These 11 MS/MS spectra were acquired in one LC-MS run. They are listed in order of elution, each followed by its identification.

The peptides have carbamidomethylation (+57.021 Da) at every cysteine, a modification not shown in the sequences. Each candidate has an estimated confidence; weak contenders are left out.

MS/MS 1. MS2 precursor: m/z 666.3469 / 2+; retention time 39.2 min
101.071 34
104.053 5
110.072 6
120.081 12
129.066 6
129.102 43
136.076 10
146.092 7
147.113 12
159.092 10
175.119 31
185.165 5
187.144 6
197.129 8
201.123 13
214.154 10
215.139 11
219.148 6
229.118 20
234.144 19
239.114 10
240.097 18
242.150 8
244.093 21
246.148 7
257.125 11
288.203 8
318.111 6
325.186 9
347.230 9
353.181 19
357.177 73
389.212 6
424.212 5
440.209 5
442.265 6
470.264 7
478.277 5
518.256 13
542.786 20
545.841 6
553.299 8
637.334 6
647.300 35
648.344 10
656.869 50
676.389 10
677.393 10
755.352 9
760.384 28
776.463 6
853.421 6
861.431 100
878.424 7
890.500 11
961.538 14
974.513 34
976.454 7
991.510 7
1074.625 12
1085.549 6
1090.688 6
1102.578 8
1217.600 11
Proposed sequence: IDQITIEEVDR with an M+1 precursor 0.99
Molecular formula: C56H95N15O22; Calculated monoisotopic mass: 1329.6776 Da; Protein match: Developmentally-regulated GTP-binding protein 2 (PSYICH_LOCUS9224, A0A9P0D254); Stretches of unproven order: V9-D10
Marked peaks: 175.119 y1, 389.212 y3, 518.256 y4, 647.300 y5, 760.384 y6, 861.431 y7, 974.513 y8, 1102.578 y9, 1217.600 y10, 229.118 b2, 357.177 b3, 470.264 b4, 1085.549 y9-NH3, 542.786 y9-H2O^2, 553.299 b5-H2O, 201.123 a2, 442.265 a4, 187.144 int IT-CO, 197.129 int IT-H2O, 214.154 int QI-CO, 215.139 int IT, 242.150 int QI, 244.093 int DQ, 101.071 imm(Q)

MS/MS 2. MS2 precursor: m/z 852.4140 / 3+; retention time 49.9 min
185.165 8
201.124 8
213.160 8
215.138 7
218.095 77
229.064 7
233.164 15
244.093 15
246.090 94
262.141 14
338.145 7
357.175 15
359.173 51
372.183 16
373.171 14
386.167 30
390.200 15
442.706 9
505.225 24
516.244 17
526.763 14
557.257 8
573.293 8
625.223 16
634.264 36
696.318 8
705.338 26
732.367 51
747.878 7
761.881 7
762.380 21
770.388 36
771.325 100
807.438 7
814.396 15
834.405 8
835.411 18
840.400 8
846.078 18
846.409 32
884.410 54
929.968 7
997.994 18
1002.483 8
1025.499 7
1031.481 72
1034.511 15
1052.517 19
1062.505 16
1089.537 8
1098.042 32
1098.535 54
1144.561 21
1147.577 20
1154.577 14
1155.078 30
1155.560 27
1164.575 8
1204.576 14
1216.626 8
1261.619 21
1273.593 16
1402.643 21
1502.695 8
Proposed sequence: NMLAEHDKLVEEIFIHEDQDK with an M+2 precursor 0.99
Molecular formula: C111H173N29O38S; Calculated monoisotopic mass: 2552.2217 Da; Protein match: peptidylprolyl isomerase (PSYICH_LOCUS13181, A0A9P0D1L7); Stretches of unproven order: N1-M2, D7-L9, D20-K21
Marked peaks: 262.141 y2, 390.200 y3, 505.225 y4, 634.264 y5, 771.325 y6, 386.167 y6^2, 884.410 y7, 442.706 y7^2, 1031.481 y8, 516.244 y8^2, 1144.561 y9, 1273.593 y10, 1402.643 y11, 997.994 y16^2, 1062.505 y17^2, 1098.042 y18^2, 1154.577 y19^2, 246.090 b2, 359.173 b3, 696.318 b6, 1052.517 b9, 526.763 b9^2, 705.338 b12^2, 761.881 b13^2, 835.411 b14^2, 372.183 y3-H2O, 373.171 y3-NH3, 229.064 b2-NH3, 1034.511 b9-H2O, 218.095 a2, 846.078 precursor-NH3^3, 185.165 int LV-CO, 213.160 int LV, 244.093 int DQ, 338.145 int AEH, 762.380 b13^2 M+1, 846.409 precursor-NH3^3 M+1, 1098.535 y18^2 M+1, 1155.078 y19^2 M+1

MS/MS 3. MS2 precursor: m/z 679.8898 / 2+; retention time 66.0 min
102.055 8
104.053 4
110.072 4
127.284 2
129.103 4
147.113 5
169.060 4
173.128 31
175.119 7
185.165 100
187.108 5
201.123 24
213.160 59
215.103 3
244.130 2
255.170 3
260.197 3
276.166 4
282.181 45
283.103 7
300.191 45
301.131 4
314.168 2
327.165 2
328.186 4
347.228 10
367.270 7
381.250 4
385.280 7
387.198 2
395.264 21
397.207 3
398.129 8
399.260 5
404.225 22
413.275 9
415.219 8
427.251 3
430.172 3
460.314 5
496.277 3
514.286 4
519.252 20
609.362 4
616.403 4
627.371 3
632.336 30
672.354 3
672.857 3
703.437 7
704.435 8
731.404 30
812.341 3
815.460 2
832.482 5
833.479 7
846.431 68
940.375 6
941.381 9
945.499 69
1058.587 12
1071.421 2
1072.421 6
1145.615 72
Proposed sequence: LVSIVDVIDQTR with an M+1 precursor 0.99
Molecular formula: C59H104N16O20; Calculated monoisotopic mass: 1356.7613 Da; Protein match: Large ribosomal subunit protein eL14 (PSYICH_LOCUS13605, A0A9P0D647); Stretches of unproven order: L1-V2
Marked peaks: 175.119 y1, 276.166 y2, 404.225 y3, 519.252 y4, 632.336 y5, 731.404 y6, 846.431 y7, 945.499 y8, 1058.587 y9, 1145.615 y10, 213.160 b2, 300.191 b3, 413.275 b4, 627.371 b6, 387.198 y3-NH3, 282.181 b3-H2O, 395.264 b4-H2O, 609.362 b6-H2O, 185.165 a2, 385.280 a4, 173.128 int SI-CO, 187.108 int VS, 201.123 int SI, 215.103 int VD, 314.168 int VDV, 328.186 int IVD, 399.260 int VSIV, 415.219 int SIVD

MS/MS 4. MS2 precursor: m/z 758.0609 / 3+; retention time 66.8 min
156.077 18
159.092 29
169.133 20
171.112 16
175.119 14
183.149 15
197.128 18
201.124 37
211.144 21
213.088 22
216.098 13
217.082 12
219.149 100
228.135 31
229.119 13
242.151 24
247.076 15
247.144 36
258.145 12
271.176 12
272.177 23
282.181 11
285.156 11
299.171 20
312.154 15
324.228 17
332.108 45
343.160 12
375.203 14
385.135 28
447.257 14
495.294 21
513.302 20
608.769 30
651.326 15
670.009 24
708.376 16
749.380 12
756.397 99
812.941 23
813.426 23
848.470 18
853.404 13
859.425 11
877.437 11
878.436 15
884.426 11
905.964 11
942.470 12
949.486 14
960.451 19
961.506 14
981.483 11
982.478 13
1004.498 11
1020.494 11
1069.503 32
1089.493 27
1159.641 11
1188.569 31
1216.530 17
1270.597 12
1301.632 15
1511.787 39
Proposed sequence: FVQSN[Deamidated]ALPLLVEFNHDTAQK 0.90
Molecular formula: C103H158N26O32; Calculated monoisotopic mass: 2271.1535 Da; Protein match: Protein disulfide-isomerase (PSYICH_LOCUS9341, A0A9P0GF67); Stretches of unproven order: F1-V2, P8-L9, F13-D16, T17-K20
Marked peaks: 447.257 y4, 960.451 y8, 1089.493 y9, 1188.569 y10, 1301.632 y11, 651.326 y11^2, 1511.787 y13, 756.397 y13^2, 812.941 y14^2, 848.470 y15^2, 905.964 y16^2, 949.486 y17^2, 247.144 b2, 375.203 b3, 258.145 y2-NH3, 1004.498 y18-H2O^2, 219.149 a2, 282.181 int ALP, 324.228 int LPL

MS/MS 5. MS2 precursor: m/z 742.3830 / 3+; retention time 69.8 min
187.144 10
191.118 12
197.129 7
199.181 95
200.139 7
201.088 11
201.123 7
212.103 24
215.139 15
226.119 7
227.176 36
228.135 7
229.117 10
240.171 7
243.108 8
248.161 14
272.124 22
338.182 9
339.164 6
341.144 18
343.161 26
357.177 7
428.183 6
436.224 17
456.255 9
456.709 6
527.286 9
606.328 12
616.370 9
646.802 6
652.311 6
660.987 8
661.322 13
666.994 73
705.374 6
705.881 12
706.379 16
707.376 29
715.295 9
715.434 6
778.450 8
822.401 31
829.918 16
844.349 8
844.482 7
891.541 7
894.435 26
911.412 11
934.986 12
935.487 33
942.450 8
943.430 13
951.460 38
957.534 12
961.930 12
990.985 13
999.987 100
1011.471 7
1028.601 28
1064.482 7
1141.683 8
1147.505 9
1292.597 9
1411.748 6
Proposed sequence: IIPNESEGTLTIIDTGIGMTK, carrying a sodium ion in place of a proton (+21.982 Da) at an undetermined site 0.90
Protein match: Heat shock protein 83 (PSYICH_LOCUS6108, A0A9P0GD21)
Marked peaks: 248.161 y2, 436.224 y4, 606.328 y6, 707.376 y7, 822.401 y8, 935.487 y9, 829.918 y16^2, 894.435 y17^2, 951.460 y18^2, 999.987 y19^2, 666.994 y19^3, 227.176 b2, 942.450 y18-H2O^2, 990.985 y19-H2O^2, 199.181 a2, 187.144 int TL-CO, 197.129 int TL-H2O, 201.123 int ID-CO, 212.103 int PN, 215.139 int TL, 228.135 int GIG, 229.117 int ID, 341.144 int PNE

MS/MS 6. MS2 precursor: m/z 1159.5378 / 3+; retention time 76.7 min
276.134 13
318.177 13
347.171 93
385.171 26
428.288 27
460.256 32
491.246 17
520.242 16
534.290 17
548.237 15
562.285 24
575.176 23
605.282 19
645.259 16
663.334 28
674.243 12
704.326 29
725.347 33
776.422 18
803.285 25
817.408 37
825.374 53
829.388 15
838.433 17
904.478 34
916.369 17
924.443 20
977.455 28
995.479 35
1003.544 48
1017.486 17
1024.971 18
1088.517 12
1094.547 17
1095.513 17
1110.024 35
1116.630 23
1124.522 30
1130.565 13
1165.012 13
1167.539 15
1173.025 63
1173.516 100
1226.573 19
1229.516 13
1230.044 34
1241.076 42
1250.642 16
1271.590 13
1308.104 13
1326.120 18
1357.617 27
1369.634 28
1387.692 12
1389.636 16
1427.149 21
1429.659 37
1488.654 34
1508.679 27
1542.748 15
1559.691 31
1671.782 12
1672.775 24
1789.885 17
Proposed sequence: ALEPSAEYGVIPCSDDVEIGTFFGGEAHTFMK with an M+2 precursor 0.90
Molecular formula: C155H228N36O51S2; Calculated monoisotopic mass: 3473.5796 Da; Protein match: Laminin G domain-containing protein (PSYICH_LOCUS15766, A0A9P0GJJ8); Stretches of unproven order: A1-V10, P12-V17, G20-T21, G24-A27, H28-K32
Marked peaks: 663.334 y5, 977.455 y9, 1124.522 y10, 1271.590 y11, 1429.659 y13, 1542.748 y14, 1671.782 y15, 1173.025 y21^2, 1017.486 b10, 1130.565 b11, 1369.634 b13-H2O, 1672.775 y15 M+1

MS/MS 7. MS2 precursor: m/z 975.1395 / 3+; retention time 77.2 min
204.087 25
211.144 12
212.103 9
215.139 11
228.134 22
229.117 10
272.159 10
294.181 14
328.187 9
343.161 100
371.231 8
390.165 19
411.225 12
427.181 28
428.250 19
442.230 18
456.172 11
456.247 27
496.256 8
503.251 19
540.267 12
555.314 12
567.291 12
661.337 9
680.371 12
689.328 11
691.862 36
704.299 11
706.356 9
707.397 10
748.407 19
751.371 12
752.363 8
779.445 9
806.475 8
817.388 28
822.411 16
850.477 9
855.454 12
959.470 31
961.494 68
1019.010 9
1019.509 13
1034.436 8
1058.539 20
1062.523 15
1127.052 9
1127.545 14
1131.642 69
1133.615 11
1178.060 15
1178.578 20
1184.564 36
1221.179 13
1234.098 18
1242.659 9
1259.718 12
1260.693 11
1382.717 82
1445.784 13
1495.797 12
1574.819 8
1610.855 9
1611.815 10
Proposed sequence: LNDLVDESDPDVDIPNIVHAFQTAER with an M+1 precursor 0.99
Molecular formula: C126H196N34O46; Calculated monoisotopic mass: 2921.4043 Da; Protein match: Inositol oxygenase (PSYICH_LOCUS14966, A0A9P0D9T4); Stretches of unproven order: L1-N2, P10-D11, V12-D13, P15-I17, F21-R26
Marked peaks: 751.371 y6, 822.411 y7, 959.470 y8, 1058.539 y9, 1382.717 y12, 691.862 y12^2, 1495.797 y13, 748.407 y13^2, 855.454 y15^2, 961.494 y17^2, 1019.010 y18^2, 1062.523 y19^2, 1127.052 y20^2, 1184.564 y21^2, 1234.098 y22^2, 228.134 b2, 343.161 b3, 456.247 b4, 555.314 b5, 428.250 a4, 211.144 int IP, 212.103 int PN, 229.117 int DL, 328.187 int DLV, 427.181 int DPDV, 442.230 int NDLV, 540.267 int PDVDI, 1019.509 y18^2 M+1, 1127.545 y20^2 M+1

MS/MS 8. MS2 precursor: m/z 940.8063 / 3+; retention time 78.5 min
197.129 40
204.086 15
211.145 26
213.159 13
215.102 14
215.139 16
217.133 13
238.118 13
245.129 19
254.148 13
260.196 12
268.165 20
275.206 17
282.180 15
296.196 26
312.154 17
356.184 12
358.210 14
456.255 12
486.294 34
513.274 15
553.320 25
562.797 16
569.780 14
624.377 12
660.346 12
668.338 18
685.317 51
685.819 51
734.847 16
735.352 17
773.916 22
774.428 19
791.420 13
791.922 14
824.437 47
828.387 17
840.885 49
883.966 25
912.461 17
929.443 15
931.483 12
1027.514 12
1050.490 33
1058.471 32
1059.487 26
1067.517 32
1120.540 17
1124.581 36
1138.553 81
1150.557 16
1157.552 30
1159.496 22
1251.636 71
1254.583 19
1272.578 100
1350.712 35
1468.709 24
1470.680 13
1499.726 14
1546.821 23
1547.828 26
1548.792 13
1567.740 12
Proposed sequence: IPFYGSYTEVDPVVIAQDGVDMFKK with an M+2 precursor 0.98
Molecular formula: C131H196N28O39S; Calculated monoisotopic mass: 2817.3935 Da; Protein match: Signal recognition particle 54 kDa protein (PSYICH_LOCUS643, A0A9P0G3W6); Stretches of unproven order: I1-P2, Y4-Y7, P12-V13, Q17-D18, G19-V20, M22-F23
Marked peaks: 275.206 y2, 553.320 y4, 668.338 y5, 824.437 y7, 1067.517 y9, 1138.553 y10, 569.780 y10^2, 1251.636 y11, 1350.712 y12, 1546.821 y14, 773.916 y14^2, 211.145 b2, 358.210 b3, 828.387 b7, 929.443 b8, 1058.471 b9, 1157.552 b10, 1272.578 b11, 1468.709 b13, 1567.740 b14, 1050.490 y9-NH3, 1120.540 y10-H2O, 1254.583 b11-H2O, 197.129 int PV, 213.159 int VI, 215.102 int VD, 217.133 int PF-CO, 245.129 int PF, 296.196 int PVV, 312.154 int VDP, 1547.828 y14 M+1

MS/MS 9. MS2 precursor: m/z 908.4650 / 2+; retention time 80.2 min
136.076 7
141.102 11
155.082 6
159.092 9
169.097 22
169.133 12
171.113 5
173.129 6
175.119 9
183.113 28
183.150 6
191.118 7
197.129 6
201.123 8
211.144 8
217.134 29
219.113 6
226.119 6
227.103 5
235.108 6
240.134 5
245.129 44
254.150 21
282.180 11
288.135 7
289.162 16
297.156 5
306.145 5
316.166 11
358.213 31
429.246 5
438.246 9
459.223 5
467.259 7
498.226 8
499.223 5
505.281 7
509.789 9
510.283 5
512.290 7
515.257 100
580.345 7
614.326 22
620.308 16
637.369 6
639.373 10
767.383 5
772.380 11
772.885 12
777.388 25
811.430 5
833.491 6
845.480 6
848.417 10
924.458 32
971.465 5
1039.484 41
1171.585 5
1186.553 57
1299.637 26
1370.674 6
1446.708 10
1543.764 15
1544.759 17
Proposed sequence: VTAPFLFDFYVPENR with an M+1 precursor 0.99
Molecular formula: C88H123N19O23; Calculated monoisotopic mass: 1813.9039 Da; Protein match: Alpha-tubulin N-acetyltransferase (PSYICH_LOCUS11627, A0A9P0CZQ5); Stretches of unproven order: V1-T2, P12-E13
Marked peaks: 175.119 y1, 289.162 y2, 515.257 y4, 614.326 y5, 777.388 y6, 924.458 y7, 1039.484 y8, 1186.553 y9, 1299.637 y10, 1446.708 y11, 1543.764 y12, 772.380 y12^2, 201.123 b2, 498.226 y4-NH3, 183.113 b2-H2O, 254.150 b3-H2O, 173.129 a2, 141.102 int AP-CO, 169.097 int AP, 169.133 int VP-CO, 197.129 int VP, 217.134 int PF-CO, 227.103 int PE, 245.129 int PF, 316.166 int APF, 358.213 int PFL, 429.246 int APFL, 505.281 int PFLF, 620.308 int PFLFD, 136.076 imm(Y), 772.885 y12^2 M+1, 1544.759 y12 M+1

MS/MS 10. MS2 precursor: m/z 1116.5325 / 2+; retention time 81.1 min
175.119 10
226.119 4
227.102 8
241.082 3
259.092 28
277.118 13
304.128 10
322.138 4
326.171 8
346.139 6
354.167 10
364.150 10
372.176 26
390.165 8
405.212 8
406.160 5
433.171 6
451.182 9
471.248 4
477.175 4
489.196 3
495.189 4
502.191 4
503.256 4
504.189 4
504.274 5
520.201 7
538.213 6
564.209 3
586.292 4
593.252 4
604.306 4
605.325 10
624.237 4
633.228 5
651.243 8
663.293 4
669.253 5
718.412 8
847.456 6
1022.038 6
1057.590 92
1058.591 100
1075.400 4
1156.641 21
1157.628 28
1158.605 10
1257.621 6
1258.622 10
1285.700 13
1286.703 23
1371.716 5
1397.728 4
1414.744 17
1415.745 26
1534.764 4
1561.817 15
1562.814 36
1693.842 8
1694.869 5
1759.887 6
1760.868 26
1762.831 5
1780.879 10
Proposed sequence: SSFESM[Oxidation]FDEVPIELTVTER 0.90
Molecular formula: C97H150N22O36S; Calculated monoisotopic mass: 2231.0304 Da; Protein match: Bifunctional purine biosynthesis protein ATIC (PSYICH_LOCUS1701, A0A9P0CFK2); Stretches of unproven order: S1-F3, M6-D8, P11-I12, T17-E18
Marked peaks: 175.119 y1, 405.212 y3, 504.274 y4, 605.325 y5, 718.412 y6, 847.456 y7, 1057.590 y9, 1156.641 y10, 1285.700 y11, 322.138 b3, 451.182 b4, 538.213 b5, 304.128 b3-H2O, 433.171 b4-H2O, 520.201 b5-H2O, 326.171 int EVP, 346.139 int SFE-H2O, 364.150 int SFE, 1058.591 y9 M+1

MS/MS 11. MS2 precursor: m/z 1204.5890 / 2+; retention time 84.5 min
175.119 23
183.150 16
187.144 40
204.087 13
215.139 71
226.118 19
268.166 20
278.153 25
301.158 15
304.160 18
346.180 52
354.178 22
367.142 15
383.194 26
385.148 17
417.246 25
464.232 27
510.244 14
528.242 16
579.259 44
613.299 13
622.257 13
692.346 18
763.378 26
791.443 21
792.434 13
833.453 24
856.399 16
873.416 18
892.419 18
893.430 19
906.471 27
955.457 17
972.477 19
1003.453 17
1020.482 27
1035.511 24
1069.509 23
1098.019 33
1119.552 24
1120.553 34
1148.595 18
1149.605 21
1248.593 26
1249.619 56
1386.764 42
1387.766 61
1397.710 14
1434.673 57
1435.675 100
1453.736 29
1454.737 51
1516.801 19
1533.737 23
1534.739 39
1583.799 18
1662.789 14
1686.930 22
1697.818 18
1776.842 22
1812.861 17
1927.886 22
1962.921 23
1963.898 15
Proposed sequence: TLMVDANQVWEVQEAIDWMK with an M+2 precursor 0.90
Molecular formula: C107H164N26O33S2; Calculated monoisotopic mass: 2405.1396 Da; Protein match: Mitochondrial enolase superfamily member 1 (PSYICH_LOCUS1405, A0A9P0G2T3); Stretches of unproven order: T1-L2, V4-Q8, M19-K20
Marked peaks: 278.153 y2, 464.232 y3, 579.259 y4, 692.346 y5, 763.378 y6, 892.419 y7, 1020.482 y8, 1119.552 y9, 1248.593 y10, 1434.673 y11, 1533.737 y12, 215.139 b2, 346.180 b3, 873.416 b8, 972.477 b9, 1003.453 y8-NH3, 613.299 b6-H2O, 955.457 b9-NH3, 187.144 a2, 1120.553 y9 M+1, 1435.675 y11 M+1, 1534.739 y12 M+1

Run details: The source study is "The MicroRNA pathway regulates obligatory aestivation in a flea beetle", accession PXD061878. The sample was obtained from Psylliodes chrysocephalus. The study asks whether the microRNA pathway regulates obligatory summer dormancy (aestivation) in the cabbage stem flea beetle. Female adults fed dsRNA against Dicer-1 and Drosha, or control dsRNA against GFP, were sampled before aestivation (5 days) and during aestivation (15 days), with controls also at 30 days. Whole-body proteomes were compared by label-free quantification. The sample: material: whole body, adult females (pool of 4). The proteins were cleaved with trypsin. The mass spectrometer used was Q Exactive, with HCD as the fragmentation method.